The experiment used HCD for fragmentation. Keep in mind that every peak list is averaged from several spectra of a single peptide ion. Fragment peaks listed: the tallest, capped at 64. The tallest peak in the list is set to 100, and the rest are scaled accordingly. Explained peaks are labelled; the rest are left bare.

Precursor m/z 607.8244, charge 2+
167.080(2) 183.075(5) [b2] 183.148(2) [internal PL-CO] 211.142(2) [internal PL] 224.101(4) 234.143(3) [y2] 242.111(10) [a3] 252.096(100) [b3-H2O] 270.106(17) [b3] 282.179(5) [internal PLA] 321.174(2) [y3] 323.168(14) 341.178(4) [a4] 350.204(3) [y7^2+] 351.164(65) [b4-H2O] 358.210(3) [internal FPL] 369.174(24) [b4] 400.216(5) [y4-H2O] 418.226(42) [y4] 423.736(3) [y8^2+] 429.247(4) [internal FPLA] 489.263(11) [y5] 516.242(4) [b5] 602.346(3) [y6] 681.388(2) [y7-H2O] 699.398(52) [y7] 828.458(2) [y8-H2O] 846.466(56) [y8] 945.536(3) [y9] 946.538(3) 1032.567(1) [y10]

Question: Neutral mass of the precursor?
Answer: With 1.00728 as the proton mass, (m/z − 1.00728) × 2 = 1213.634 Da.

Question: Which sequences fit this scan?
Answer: G(fo)PSVFPLAPSSK
Reliability: 0.99
Close rivals: none in contention